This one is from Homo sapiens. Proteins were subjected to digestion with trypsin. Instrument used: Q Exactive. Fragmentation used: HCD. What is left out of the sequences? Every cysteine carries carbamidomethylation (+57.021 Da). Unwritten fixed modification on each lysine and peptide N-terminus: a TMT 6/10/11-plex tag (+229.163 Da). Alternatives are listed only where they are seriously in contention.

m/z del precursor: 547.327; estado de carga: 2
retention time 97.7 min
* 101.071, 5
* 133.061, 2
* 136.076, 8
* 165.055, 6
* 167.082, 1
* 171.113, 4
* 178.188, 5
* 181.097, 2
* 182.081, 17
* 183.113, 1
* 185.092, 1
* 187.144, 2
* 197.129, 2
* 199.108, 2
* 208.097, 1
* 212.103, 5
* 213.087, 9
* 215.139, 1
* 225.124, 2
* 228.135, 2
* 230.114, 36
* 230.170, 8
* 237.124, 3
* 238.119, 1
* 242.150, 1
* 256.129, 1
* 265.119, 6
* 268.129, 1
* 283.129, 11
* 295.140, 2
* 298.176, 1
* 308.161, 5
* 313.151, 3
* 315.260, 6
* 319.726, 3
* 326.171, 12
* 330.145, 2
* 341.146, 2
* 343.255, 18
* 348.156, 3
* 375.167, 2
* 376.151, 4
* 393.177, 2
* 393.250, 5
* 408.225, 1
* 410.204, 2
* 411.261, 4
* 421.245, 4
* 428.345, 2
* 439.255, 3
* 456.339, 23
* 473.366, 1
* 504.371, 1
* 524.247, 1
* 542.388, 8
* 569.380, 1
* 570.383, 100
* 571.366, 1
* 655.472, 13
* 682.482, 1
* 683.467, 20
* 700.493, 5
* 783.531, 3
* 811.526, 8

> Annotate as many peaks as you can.
- imm(Q), 101.071
- imm(Y), 136.076
- y1, 182.081
- internal-QT-H2O, 212.103
- internal-LN, 228.135
- internal-QT, 230.114
- whole tag, 230.170
- internal-IQ, 242.150
- y2-H2O, 265.119
- y2, 283.129
- a1, 315.260
- b1, 343.255
- y3-H2O, 393.177
- a2, 428.345
- b2, 456.339
- a3, 542.388
- b3, 570.383
- a4, 655.472
- b4, 683.467
- a5, 783.531
- b5, 811.526

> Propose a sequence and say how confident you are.
1) LLNIQTY	98%

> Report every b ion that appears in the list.
b1, b2, b3, b4 and b5.

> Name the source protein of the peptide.
Carboxypeptidase N subunit 2 (CPN2, P22792), residues 417 to 423.

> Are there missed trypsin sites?
No site was missed.

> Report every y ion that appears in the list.
y1 and y2.